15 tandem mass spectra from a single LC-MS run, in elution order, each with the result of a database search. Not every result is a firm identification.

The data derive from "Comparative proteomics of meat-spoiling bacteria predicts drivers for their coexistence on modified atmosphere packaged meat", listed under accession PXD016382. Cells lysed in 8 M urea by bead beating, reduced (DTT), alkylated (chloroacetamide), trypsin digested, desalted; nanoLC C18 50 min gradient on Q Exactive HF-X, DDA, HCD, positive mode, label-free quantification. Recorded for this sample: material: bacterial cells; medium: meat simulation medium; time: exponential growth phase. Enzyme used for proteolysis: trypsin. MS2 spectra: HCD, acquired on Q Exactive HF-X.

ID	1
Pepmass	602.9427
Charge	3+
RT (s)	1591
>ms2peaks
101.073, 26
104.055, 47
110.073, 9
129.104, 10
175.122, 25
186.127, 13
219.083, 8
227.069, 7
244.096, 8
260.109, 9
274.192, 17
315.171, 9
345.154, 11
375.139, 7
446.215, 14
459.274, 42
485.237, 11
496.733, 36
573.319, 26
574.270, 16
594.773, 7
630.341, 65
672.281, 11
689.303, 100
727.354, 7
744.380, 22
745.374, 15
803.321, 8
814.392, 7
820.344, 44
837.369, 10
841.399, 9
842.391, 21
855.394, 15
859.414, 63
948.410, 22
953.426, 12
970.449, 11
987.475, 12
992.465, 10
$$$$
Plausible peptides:
1) KGEMQDMQNN[Deamidated]GNGQVR, probability 85%
2) KGEMQDMQN[Deamidated]NGNGQVR, probability 15%
Same sequence; the site is what is uncertain.
Fragment assignments for the leading candidate:
- immonium Q, 101.07
- immonium M, 104.06
- y1, 175.12
- b2, 186.13
- internal-QD, 244.10
- internal-MQ, 260.11
- y2, 274.19
- b3, 315.17
- b6++, 345.15
- internal-MQD, 375.14
- b4, 446.22
- y4, 459.27
- y5, 573.32
- b5, 574.27
- y6, 630.34
- b6-NH3, 672.28
- b6, 689.30
- y7, 745.37
- b7-NH3, 803.32
- b7, 820.34
- y8-NH3, 842.39
- y8, 859.41
- b8, 948.41
- y9-NH3, 970.45
- y9, 987.48

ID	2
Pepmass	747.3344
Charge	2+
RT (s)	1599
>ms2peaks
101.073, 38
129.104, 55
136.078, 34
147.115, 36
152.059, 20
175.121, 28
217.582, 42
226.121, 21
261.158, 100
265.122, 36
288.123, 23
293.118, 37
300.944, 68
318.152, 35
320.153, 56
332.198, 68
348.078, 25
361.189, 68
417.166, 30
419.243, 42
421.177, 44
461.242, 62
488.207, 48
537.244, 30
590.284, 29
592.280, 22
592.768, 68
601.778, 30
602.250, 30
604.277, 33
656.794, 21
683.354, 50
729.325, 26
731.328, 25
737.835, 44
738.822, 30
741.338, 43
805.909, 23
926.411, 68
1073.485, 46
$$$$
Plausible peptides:
1) YEQFGQHQN[Deamidated]GER, probability 99%
Fragment assignments:
- immonium Q, 101.07
- immonium Y, 136.08
- y1, 175.12
- a2, 265.12
- b2, 293.12
- y3, 361.19
- b3, 421.18
- y9++, 537.24
- y10-H2O++, 592.28
- y10-NH3++, 592.77
- y5, 604.28
- y11-H2O++, 656.79
- parent-NH3++, 738.82
- y6, 741.34
- y8, 926.41
- y9, 1073.49

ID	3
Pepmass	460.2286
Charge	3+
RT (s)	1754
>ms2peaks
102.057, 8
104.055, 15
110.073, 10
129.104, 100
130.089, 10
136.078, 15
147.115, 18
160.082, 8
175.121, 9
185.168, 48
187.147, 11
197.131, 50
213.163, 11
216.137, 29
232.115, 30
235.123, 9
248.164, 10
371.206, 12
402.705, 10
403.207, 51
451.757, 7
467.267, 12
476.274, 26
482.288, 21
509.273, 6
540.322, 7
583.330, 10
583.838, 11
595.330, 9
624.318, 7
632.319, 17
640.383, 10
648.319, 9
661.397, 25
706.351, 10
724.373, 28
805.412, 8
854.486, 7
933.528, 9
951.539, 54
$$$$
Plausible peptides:
1) MTEDN[Deamidated]GKLDQVK, probability 60%
Fragment assignments:
- immonium M, 104.06
- y1-NH3, 130.09
- y1, 147.12
- y8++, 451.76
- y9++, 509.27
- y11++, 624.32

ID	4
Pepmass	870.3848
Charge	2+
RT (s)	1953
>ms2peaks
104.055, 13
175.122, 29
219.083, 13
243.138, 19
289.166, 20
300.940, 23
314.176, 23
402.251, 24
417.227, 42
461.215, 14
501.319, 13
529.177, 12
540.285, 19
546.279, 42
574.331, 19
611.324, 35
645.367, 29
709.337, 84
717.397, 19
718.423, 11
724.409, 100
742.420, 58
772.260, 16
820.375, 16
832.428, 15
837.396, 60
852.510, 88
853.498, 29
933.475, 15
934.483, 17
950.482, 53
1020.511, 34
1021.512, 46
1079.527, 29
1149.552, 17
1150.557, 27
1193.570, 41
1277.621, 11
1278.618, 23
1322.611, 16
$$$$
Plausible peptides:
1) MGNNENELQYEQNR at M+1, probability 40%
2) MGNN[Deamidated]ENELQYEQNR, probability 30%
3) MGN[Deamidated]NENELQYEQNR, probability 25%
Deamidation and a 13C precursor both add about 1 Da.
Fragment assignments for the leading candidate:
- immonium M, 104.06
- y1, 175.12
- y2, 289.17
- y3, 417.23
- b5-NH3, 529.18
- y5, 709.34
- b7-NH3, 772.26
- y6-NH3, 820.38
- y6, 837.40
- y7, 950.48
- y8, 1079.53
- y9, 1193.57
- y10, 1322.61

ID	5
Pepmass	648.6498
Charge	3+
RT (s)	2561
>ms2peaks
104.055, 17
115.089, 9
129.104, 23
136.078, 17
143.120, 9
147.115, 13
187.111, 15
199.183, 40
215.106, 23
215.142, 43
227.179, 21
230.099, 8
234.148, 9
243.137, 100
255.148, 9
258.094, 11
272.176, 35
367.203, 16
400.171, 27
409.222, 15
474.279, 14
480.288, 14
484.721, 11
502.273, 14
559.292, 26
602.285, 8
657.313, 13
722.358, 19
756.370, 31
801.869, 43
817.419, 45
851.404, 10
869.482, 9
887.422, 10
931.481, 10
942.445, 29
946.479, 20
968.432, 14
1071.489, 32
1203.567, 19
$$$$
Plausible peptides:
1) LEVPGMNPC[Carbamidomethyl]PN[Deamidated]C[Carbamidomethyl]GELKK, probability 80%
Fragment assignments:
- immonium M, 104.06
- y1-H2O, 129.10
- y1, 147.12
- a2, 215.14
- b2, 243.14
- internal-PGMN, 400.17
- y10++, 602.29
- y14++, 801.87
- y15++, 851.40
- y8, 946.48
- y10, 1203.57

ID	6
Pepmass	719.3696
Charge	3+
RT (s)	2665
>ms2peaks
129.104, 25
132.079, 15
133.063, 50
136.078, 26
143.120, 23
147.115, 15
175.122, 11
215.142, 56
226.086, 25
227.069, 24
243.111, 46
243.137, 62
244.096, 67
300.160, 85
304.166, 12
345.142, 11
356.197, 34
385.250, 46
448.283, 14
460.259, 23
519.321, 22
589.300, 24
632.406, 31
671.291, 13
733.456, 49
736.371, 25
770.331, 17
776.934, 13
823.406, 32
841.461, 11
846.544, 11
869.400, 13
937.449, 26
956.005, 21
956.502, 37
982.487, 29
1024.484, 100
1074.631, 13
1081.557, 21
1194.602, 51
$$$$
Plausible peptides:
1) DQTEEGKYEGGNLTLASTLK at M+2, probability 90%
Fragment assignments:
- y1-H2O, 129.10
- immonium Y, 136.08
- y1, 147.12
- b2-H2O, 226.09
- b2-NH3, 227.07
- b2, 244.10
- b3, 345.14
- y4, 448.28
- y5, 519.32
- y6, 632.41
- y7, 733.46
- y8, 846.54
- y18++, 956.01
- y18++ iso1, 956.50
- y11, 1074.63

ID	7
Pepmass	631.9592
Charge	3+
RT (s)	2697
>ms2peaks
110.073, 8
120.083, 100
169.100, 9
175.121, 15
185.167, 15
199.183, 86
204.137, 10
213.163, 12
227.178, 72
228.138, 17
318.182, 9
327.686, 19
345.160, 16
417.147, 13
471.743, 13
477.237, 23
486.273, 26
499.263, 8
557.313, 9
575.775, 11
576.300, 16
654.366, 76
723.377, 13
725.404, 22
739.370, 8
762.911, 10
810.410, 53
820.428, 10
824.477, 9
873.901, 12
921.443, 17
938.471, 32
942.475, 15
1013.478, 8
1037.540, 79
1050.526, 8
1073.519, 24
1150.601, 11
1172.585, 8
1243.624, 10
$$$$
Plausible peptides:
1) FDGD[Dehydrated]VEVHDGYFNVNGK, probability 20%
2) FD[Dehydrated]GDVEVHDGYFNVNGK, probability 20%
Same sequence; the site is what is uncertain.
Fragment assignments for the leading candidate:
- immonium H, 110.07
- immonium F, 120.08
- y2, 204.14
- y3, 318.18
- b4, 417.15
- y10++, 575.78
- y13++, 739.37
- y16++, 873.90
- y9, 1013.48

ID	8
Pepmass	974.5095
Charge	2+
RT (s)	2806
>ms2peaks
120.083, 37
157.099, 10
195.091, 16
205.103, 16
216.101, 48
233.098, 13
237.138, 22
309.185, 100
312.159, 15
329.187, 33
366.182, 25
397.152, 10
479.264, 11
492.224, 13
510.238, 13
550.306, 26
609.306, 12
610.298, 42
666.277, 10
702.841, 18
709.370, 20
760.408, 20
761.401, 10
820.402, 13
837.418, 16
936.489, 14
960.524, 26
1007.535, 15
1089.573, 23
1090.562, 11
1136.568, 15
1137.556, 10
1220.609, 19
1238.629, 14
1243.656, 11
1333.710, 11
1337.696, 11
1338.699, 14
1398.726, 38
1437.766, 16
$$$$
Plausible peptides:
1) VHELAPDVAIDSNPLW[Oxidation]R, probability 35%
Fragment assignments:
- b2, 237.14
- b3, 366.18
- b4, 479.26
- b5, 550.31
- y12, 1398.73

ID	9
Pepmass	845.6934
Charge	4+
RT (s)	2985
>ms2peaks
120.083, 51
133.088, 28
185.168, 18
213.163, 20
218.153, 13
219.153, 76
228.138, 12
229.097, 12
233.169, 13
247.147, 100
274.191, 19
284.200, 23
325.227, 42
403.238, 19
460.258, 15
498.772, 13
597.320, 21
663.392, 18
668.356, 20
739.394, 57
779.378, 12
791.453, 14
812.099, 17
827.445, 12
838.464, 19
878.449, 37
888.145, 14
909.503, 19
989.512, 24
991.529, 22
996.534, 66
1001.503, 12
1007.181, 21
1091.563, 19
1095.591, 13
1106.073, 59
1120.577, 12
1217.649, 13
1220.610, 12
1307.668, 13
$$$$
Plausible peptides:
1) VFINNEEVTEAIRQPDVTNNVSAVAAHGEVR at M+1, probability 75%
2) VFIN[Deamidated]NEEVTEAIRQPDVTNNVSAVAAHGEVR, probability 5%
3) VFINN[Deamidated]EEVTEAIRQPDVTNNVSAVAAHGEVR, probability 5%
Deamidation and a 13C precursor both add about 1 Da.
Fragment assignments for the leading candidate:
- immonium F, 120.08
- a2, 219.15
- internal-IN, 228.14
- internal-NN, 229.10
- b2, 247.15
- y2, 274.19
- y3, 403.24
- y4, 460.26
- y10++, 498.77
- y5, 597.32
- y6, 668.36
- y7, 739.39
- y23+++, 812.10
- y8, 838.46
- y9, 909.50
- y10, 996.53
- y28+++, 1007.18
- y23++, 1217.65

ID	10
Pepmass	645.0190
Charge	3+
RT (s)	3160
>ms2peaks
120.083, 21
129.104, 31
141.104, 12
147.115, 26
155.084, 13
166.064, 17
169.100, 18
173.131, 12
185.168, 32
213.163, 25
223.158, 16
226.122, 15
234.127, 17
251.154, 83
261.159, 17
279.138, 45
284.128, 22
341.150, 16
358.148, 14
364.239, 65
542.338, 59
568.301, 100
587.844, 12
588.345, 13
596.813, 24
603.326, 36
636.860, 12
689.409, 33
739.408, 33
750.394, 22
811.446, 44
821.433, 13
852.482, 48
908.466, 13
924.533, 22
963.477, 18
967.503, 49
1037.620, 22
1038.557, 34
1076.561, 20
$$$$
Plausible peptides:
1) KPIADVDIATSAFPMEVK at M+1, probability 90%
Fragment assignments:
- immonium F, 120.08
- y1-H2O, 129.10
- y1, 147.12
- y5, 603.33
- b7, 739.41
- y6, 750.39
- y7, 821.43
- y8, 908.47

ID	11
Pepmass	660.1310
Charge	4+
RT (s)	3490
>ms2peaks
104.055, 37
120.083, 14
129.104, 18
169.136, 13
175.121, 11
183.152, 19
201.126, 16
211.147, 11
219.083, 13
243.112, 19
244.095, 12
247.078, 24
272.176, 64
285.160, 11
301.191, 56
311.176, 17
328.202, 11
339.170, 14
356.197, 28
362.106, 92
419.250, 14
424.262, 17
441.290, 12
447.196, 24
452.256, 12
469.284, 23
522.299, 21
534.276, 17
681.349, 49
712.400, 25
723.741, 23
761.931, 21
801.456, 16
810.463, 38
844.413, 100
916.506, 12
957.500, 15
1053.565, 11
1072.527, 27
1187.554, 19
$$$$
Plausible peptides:
1) IGNALPLEN[Ammonia-loss]IPVGTVIHNIEMKPGK, probability 35%
Fragment assignments:
- immonium M, 104.06
- y1-H2O, 129.10
- internal-GNA, 243.11
- b3, 285.16
- y3, 301.19
- a4, 328.20
- b4-NH3, 339.17
- b4, 356.20
- a5, 441.29
- b5-NH3, 452.26
- b5, 469.28
- y13++, 712.40
- y20+++, 723.74
- y14++, 761.93
- y15-H2O++, 801.46
- y15++, 810.46
- y8, 916.51
- y9, 1053.57

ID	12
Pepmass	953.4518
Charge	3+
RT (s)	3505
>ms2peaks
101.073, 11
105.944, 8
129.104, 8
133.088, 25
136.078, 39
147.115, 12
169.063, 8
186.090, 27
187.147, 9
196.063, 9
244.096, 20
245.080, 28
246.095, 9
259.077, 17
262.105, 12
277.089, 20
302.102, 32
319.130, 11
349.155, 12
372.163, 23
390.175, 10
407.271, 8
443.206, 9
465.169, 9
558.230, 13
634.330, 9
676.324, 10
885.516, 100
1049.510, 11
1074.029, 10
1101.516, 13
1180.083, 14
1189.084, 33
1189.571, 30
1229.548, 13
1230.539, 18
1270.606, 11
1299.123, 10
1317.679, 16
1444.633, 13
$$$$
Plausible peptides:
1) TGNEDLIILHC[Carbamidomethyl]LPAFHDAETEYGQD, probability 60%
Fragment assignments:
- immonium Q, 101.07
- immonium Y, 136.08
- y2-H2O, 244.10
- y2-NH3, 245.08
- y2, 262.11
- y3-NH3, 302.10
- y3, 319.13
- internal-YGQ, 349.16
- y4-NH3, 465.17
- b19++, 1074.03
- b21-H2O++, 1180.08
- b21++, 1189.08
- b22++, 1270.61
- b23++, 1299.12

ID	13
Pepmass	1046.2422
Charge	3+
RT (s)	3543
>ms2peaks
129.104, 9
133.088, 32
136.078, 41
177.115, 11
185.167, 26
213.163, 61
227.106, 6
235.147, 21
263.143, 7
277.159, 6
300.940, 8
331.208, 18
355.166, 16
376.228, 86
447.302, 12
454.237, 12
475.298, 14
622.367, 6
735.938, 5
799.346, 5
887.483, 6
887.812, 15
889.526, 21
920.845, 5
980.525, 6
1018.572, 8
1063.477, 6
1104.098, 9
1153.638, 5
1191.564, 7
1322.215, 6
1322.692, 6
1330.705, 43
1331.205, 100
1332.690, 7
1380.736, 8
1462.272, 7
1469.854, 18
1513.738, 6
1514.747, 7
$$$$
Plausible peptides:
1) VLYVPEQ[Deamidated]VSEETYKPLLQEPAVFNTLK at M+1, probability 45%
2) VLYVPEQVSEETYKPLLQEPAVFNTLK at M+2, probability 45%
Deamidation and a 13C precursor both add about 1 Da.
Fragment assignments for the leading candidate:
- y1-H2O, 129.10
- immonium Y, 136.08
- a2, 185.17
- b2, 213.16
- internal-PE, 227.11
- internal-YV-CO, 235.15
- internal-YV, 263.14
- internal-LY, 277.16
- internal-QEP, 355.17
- b3, 376.23
- a4, 447.30
- b4, 475.30
- y5, 622.37
- y8, 889.53
- y9, 1018.57
- y19++, 1104.10
- y20++, 1153.64
- b23-NH3++, 1322.69
- b23++, 1331.21
- y24++, 1380.74
- y25++, 1462.27
- y13, 1469.85

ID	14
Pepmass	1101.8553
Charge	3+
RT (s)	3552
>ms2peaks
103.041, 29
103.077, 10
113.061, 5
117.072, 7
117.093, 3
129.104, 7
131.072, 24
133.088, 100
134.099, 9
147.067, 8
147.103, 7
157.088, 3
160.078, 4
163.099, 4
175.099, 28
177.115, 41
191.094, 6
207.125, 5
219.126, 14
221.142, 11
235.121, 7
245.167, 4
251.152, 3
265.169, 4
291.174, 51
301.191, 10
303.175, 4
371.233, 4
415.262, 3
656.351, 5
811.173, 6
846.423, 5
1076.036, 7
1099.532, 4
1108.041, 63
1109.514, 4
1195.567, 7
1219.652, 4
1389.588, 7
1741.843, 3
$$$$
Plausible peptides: no confident match

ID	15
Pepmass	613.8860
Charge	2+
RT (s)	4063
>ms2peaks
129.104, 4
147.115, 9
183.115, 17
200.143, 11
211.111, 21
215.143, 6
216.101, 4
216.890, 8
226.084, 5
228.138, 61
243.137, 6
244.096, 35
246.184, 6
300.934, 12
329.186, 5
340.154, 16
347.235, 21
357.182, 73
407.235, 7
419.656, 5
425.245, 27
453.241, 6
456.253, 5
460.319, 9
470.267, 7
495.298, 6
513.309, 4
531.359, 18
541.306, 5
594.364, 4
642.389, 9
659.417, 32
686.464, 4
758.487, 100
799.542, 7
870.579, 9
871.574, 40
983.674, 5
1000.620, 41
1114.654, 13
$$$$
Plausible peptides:
1) N[Deamidated]QIAIALTLLR, probability 40%
2) NQ[Deamidated]IAIALTLLR, probability 10%
Same sequence; the site is what is uncertain.
Fragment assignments for the leading candidate:
- a2, 216.10
- b2-H2O, 226.08
- b2, 244.10
- a3, 329.19
- b3-NH3, 340.15
- b3, 357.18
- a5, 513.31
- b5, 541.31
- y6, 686.46
- y8, 870.58
- y9, 983.67